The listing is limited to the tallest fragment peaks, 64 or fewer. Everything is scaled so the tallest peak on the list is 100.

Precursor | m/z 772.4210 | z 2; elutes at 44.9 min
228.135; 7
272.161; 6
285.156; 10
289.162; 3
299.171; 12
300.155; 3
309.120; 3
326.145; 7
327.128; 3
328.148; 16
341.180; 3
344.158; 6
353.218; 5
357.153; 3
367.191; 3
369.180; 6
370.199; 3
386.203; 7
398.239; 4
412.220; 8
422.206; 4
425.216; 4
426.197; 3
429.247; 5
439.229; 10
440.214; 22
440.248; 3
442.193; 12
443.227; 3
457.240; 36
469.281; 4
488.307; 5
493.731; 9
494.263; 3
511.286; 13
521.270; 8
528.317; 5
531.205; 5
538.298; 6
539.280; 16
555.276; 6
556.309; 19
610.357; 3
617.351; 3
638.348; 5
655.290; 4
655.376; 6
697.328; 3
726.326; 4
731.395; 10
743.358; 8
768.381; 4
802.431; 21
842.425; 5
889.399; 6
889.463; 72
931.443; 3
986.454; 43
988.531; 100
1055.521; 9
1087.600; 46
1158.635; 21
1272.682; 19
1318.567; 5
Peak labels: 488.307 y4, 617.351 y5, 731.395 y6, 802.431 y7, 889.463 y8, 988.531 y9, 1087.600 y10, 1158.635 y11, 1272.682 y12, 272.161 b3, 386.203 b4, 457.240 b5, 556.309 b6, 655.376 b7, 369.180 b4-NH3, 439.229 b5-H2O, 440.214 b5-NH3, 538.298 b6-H2O, 539.280 b6-NH3, 638.348 b7-NH3, 429.247 a5, 528.317 a6, 228.135 int(LN), 285.156 int(NAV), 299.171 int(ALN), 398.239 int(LNAV)
Proposed peptide: SALNAVVSANEELVK
Estimated confidence: 99%
Mods: none; Elemental formula: C66H114N18O24; Calculated monoisotopic mass: 1542.8253 Da; Share of listed intensity explained: 66%; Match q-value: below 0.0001; Precursor neutral mass: 1542.827 Da; Residues whose order the peaks leave open: S1-L3, E12-K15

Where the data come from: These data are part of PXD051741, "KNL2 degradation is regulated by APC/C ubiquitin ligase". The sample was obtained from Arabidopsis thaliana. Sample conditions: extract: IgG bead affinity purification, in-gel tryptic digest. The peptides result from digestion with trypsin. The experiment used maXis as its mass spectrometer.